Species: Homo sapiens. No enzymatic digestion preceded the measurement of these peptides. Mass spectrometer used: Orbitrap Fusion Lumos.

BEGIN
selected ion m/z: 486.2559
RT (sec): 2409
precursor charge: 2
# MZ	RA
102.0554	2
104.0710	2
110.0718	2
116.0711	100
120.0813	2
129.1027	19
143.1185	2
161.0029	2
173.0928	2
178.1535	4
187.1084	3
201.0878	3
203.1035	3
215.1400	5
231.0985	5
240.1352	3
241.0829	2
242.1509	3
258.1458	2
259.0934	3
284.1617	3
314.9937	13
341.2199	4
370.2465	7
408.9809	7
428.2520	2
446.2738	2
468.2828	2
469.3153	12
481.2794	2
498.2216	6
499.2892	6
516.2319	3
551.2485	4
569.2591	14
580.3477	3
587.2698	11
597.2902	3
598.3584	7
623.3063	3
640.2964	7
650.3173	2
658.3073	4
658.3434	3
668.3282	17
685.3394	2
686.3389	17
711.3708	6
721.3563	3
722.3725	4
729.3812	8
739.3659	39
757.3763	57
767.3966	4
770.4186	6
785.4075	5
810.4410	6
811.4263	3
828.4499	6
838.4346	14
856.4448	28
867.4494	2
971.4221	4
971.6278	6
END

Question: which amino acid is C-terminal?
It is proline (P).

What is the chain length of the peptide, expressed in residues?
Number of residues: 9.

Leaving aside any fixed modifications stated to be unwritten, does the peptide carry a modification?
No, none to report.

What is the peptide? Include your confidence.
EEEKAVAVP
Assignment confidence: 0.99

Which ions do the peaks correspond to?
- 116.0711: y1
- 215.1400: y2
- 259.0934: b2
- 516.2319: b4
- 587.2698: b5
- 686.3389: b6
- 757.3763: b7
- 856.4448: b8
- 241.0829: b2-H2O
- 498.2216: b4-H2O
- 569.2591: b5-H2O
- 668.3282: b6-H2O
- 739.3659: b7-H2O
- 838.4346: b8-H2O
- 102.0554: a1
- 231.0985: a2
- 658.3434: a6
- 729.3812: a7
- 828.4499: a8
- 240.1352: int EK-H2O
- 242.1509: int AVA
- 258.1458: int EK
- 341.2199: int AVAV
- 370.2465: int KAVA
- 428.2520: int EKAV

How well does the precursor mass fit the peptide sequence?
Taking 486.2558 as the calculated m/z, the error equals +0.1 ppm.